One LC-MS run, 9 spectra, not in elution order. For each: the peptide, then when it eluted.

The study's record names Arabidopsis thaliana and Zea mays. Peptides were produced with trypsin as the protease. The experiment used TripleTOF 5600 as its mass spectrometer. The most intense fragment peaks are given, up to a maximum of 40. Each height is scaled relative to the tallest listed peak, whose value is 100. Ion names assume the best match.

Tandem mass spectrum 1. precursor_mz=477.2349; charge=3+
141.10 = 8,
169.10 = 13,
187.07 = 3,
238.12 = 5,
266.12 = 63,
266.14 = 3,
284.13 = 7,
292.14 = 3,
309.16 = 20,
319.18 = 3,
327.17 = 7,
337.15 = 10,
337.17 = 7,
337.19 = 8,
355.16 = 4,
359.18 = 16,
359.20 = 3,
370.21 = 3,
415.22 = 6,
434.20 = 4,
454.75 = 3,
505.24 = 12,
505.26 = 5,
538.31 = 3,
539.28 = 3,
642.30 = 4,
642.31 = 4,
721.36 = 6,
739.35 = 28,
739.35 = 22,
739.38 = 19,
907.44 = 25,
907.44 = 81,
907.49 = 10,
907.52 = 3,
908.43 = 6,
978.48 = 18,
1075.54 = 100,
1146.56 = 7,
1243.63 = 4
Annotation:
141.10: internal PA-28
169.10: internal PA
187.07: b2
266.12: b3-18
284.13: b3
292.14: internal PHG
319.18: y3
327.17: a4
337.15: b4-18
337.19: internal PAPA
355.16: b4
415.22: y13^3
434.20: b5-18
505.24: y5
642.30: y6
642.31: y14-17^2
721.36: y7-18
739.35: y7
907.44: y9
978.48: y10
1075.54: y11
1146.56: y12
1243.63: y13
Interpretation: EGPAPAPAPHGEGSR
Reliability: very strong, 99%
RT: 13.8 min

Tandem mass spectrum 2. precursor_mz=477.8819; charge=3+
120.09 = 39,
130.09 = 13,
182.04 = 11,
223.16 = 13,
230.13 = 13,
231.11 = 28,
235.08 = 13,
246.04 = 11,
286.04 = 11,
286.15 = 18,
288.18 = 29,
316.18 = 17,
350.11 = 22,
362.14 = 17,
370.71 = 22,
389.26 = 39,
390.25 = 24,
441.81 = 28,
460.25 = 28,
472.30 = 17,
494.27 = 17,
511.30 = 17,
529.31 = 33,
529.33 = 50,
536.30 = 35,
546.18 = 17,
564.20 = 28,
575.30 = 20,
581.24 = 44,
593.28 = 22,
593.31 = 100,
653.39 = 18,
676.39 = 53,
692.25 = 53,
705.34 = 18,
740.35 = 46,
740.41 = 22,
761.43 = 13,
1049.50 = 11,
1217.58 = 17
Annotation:
350.11: internal DM(+15.99)S
362.14: b3
389.26: y3
472.30: y4-64
529.31: y5-64
536.30: y4
546.18: b5-18
564.20: b5
575.30: y5-18
593.31: y5
676.39: y6-64
692.25: b6
740.35: y6
Interpretation: VDM(+15.99)SDQFGM(+15.99)TLR
Reliability: very strong, 99%
RT: 27.4 min

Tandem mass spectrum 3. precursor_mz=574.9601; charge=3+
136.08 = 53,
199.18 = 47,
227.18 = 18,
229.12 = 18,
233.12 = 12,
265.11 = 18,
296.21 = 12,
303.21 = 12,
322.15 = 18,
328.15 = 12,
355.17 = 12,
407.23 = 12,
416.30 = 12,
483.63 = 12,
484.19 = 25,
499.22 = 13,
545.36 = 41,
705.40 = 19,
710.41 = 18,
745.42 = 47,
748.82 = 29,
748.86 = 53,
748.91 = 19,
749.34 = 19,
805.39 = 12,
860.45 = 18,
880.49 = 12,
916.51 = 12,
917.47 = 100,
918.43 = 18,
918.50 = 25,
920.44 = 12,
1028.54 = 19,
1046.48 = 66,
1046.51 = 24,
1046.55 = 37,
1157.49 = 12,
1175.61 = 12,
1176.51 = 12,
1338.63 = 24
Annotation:
136.08: Imm-Y
199.18: a2
227.18: b2
296.21: b3-18
303.21: y2
322.15: internal SAY
416.30: y3
545.36: y4
745.42: y6
748.86: y13^2
805.39: y14^2
860.45: y7
917.47: y8
1028.54: y9-18
1046.51: y9
1338.63: y11
Interpretation: LLSAYEEGDAEEIKR
Reliability: very strong, 99%
RT: 28.1 min

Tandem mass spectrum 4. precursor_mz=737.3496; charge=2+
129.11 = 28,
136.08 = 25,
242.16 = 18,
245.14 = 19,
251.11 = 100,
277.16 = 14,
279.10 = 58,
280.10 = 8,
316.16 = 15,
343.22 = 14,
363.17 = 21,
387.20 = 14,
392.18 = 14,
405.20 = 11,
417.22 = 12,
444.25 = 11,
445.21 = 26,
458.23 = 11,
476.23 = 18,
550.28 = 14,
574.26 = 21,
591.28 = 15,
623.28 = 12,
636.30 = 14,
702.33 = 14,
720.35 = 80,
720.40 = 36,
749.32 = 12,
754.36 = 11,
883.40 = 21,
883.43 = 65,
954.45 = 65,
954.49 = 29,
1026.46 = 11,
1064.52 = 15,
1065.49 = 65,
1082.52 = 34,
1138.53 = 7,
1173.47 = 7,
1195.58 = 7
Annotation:
251.11: a2
277.16: internal YI
279.10: b2
387.20: y3-18
392.18: b3
405.20: y3
445.21: internal PFAE
458.23: y4-18
476.23: y4
574.26: b5-17
591.28: b5
623.28: y5
702.33: y6-18
720.35: y6
754.36: b6
883.43: y7
954.45: y8
1064.52: y9-18
1065.49: y9-17
1082.52: y9
1195.58: y10
Interpretation: DYIQAYPFAEEK
Reliability: very strong, 99%
RT: 38.5 min

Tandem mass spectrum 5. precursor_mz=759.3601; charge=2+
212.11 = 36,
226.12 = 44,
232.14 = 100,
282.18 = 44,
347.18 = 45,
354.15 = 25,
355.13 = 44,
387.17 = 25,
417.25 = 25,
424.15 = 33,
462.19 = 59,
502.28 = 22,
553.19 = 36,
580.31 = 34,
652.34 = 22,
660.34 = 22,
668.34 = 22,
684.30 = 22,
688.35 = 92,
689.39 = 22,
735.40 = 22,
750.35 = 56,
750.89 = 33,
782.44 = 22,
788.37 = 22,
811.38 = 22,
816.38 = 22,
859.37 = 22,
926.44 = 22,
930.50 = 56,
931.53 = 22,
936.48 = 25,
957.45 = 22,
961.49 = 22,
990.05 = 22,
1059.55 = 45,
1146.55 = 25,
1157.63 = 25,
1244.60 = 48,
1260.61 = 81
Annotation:
232.14: y2
347.18: y3
354.15: b3-18
355.13: b3-17
462.19: y4
684.30: b6-17
688.35: y6
750.35: precursor-18^2
926.44: b8-17
930.50: y8
1059.55: y9
1146.55: y10
1260.61: y11
Interpretation: QENSELELIDDGR
Reliability: very strong, 99%
RT: 34.7 min

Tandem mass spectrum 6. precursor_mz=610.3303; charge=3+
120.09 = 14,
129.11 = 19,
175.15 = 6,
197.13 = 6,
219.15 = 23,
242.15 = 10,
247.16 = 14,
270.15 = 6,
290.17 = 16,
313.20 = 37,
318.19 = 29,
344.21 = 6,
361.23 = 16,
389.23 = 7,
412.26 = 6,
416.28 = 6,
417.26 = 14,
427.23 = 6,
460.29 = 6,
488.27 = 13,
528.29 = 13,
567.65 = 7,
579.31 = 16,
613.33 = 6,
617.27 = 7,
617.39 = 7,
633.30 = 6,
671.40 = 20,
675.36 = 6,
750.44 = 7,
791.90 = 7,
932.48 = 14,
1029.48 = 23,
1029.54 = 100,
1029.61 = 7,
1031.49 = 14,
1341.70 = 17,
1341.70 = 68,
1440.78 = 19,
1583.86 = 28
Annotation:
219.15: a2
242.15: internal AAV
247.16: b2
318.19: b3
361.23: a4
389.23: b4
412.26: internal VPSK
460.29: a5
488.27: b5
528.29: y5
579.31: y11^2
675.36: y6
791.90: y16^2
932.48: y9
1029.54: y10
1341.70: y13
1440.78: y14
1583.86: b16
Interpretation: VFAAVPSKPGAEFPNAAR
Reliability: very strong, 99%
RT: 32.8 min

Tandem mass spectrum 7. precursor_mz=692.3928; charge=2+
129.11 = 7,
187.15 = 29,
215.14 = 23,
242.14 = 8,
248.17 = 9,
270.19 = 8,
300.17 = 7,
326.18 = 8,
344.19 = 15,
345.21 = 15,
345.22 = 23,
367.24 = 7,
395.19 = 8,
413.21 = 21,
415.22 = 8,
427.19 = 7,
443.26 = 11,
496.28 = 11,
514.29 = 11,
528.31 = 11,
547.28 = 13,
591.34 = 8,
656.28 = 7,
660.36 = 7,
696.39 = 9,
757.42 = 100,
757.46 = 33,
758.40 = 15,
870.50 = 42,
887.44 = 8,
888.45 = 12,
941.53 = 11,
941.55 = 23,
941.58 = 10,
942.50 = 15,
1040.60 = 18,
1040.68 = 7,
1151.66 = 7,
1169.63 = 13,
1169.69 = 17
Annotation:
187.15: a2
215.14: b2
326.18: b3-18
344.19: b3
345.21: y3
443.26: b4
496.28: b5-18
514.29: b5
547.28: y5
660.36: y6
757.42: y7
870.50: y8
941.53: y9
1040.60: y10
1151.66: y11-18
1169.63: y11
Interpretation: TLEVALPISDPTK
Reliability: very strong, 99%
RT: 41.6 min

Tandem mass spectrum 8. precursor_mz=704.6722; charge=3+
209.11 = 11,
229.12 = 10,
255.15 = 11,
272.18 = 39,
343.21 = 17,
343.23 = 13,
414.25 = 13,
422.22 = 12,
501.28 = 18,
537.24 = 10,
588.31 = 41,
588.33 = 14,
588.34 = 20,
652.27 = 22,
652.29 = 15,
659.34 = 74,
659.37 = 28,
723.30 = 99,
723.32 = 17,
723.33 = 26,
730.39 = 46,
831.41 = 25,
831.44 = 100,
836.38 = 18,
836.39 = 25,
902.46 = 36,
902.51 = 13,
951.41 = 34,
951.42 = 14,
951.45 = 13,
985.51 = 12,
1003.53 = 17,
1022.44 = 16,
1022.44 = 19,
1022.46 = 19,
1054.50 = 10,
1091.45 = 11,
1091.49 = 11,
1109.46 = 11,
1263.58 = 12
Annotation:
209.11: b2
229.12: internal LD
255.15: y2-17
272.18: y2
343.21: y3
414.25: y4
422.22: b5
501.28: y5
537.24: b6
588.31: y6
652.27: b7
659.34: y7
723.30: b8
730.39: y8
831.44: y9
836.39: b9
902.46: y10
951.42: b10
985.51: y11-18
1003.53: y11
1022.46: b11
1091.49: b12-18
1109.46: b12
1263.58: b14-18
Interpretation: HAAAADDALDASTATAASSAAPR
Reliability: very strong, 99%
RT: 26.6 min

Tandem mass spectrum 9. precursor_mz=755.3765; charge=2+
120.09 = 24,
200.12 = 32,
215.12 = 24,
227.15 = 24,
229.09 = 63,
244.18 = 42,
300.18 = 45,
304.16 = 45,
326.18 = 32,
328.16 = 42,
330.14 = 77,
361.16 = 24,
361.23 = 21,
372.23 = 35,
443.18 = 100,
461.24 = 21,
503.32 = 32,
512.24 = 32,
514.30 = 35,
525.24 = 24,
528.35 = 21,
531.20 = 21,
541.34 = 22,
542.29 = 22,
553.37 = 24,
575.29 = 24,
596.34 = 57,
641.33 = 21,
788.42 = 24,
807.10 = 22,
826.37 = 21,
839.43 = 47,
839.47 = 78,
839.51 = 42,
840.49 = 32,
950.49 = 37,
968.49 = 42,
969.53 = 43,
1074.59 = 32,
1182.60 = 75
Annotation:
229.09: b2
326.18: internal VEP
328.16: b3
372.23: y4
443.18: b4
514.30: y6
596.34: y7-17
641.33: y13^2
839.47: y9
950.49: y10-18
968.49: y10
1182.60: y12
Interpretation: (+42.01)-ADVDVEPEVAAGAPK
Reliability: very strong, 99%
RT: 35.9 min